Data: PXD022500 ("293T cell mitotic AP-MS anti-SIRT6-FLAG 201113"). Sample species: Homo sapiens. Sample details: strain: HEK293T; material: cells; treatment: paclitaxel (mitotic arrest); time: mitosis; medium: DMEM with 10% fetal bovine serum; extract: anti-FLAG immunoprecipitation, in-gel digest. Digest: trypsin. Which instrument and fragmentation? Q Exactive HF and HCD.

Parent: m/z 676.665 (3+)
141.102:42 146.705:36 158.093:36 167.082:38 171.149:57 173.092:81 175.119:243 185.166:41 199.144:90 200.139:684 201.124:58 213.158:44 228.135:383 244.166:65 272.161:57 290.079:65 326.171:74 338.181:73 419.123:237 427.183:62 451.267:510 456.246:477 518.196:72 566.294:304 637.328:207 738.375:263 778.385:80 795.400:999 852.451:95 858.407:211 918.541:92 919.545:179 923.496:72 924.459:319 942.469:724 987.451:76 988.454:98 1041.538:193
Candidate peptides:
1. (cam)-GLLDLC(cam)EEVFGTADLYR (75%)
2. something else (25%)
Fragment assignments: y1-NH3 (158.093); TA internal (173.092); y1 (175.119); a2 (200.139); b2 (228.135); C(cam)E internal (290.079); y2 (338.181); C(cam)EE internal (419.123); y3 (451.267); b4 (456.246); DLC(cam)E internal (518.196); y4 (566.294); y5 (637.328); y6 (738.375); y7 (795.400); b7 (858.407); y8-H2O (924.459); y8 (942.469); b8 (987.451); y9 (1041.538)